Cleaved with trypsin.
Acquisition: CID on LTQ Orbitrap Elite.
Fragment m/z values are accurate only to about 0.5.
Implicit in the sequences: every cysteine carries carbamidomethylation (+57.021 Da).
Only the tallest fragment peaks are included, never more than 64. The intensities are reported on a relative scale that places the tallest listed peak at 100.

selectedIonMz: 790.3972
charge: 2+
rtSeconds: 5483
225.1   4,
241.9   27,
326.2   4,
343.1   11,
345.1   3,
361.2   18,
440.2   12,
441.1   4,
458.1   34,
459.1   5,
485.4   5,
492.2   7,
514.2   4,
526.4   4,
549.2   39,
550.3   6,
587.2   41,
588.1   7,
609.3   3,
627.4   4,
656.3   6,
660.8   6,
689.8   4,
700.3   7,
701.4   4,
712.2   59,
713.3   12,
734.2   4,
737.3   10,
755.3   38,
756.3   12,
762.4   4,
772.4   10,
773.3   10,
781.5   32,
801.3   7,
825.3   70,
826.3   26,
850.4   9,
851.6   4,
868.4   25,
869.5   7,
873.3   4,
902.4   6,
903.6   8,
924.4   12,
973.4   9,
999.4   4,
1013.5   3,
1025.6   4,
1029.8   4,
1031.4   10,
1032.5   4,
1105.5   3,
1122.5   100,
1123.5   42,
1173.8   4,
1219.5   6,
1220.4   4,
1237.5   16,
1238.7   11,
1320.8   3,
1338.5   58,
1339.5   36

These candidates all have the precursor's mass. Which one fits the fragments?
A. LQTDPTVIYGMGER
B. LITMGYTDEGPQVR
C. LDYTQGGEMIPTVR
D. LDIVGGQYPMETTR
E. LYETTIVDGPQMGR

A
Count of matched b and y ions: 19 for A, 2 for B, 2 for C, 4 for D and 2 for E.

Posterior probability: 0.99
Fragment matches: 225.1 b2-NH3, 241.9 b2, 326.2 b3-NH3, 343.1 b3, 361.2 y3, 440.2 b4-H2O, 458.1 b4, 459.1 b4 isotope, 492.2 y4, 549.2 y5, 550.3 y5 isotope, 656.3 b6, 712.2 y6, 713.3 y6 isotope, 737.3 b7-H2O, 755.3 b7, 756.3 b7 isotope, 781.5 precursor-H2O 2+, 825.3 y7, 826.3 y7 isotope, 850.4 b8-H2O, 851.6 b8-H2O isotope, 868.4 b8, 869.5 b8 isotope, 924.4 y8, 1013.5 b9-H2O, 1025.6 y9, 1031.4 b9, 1032.5 b9 isotope, 1105.5 y10-NH3, 1122.5 y10, 1123.5 y10 isotope, 1237.5 y11, 1338.5 y12, 1339.5 y12 isotope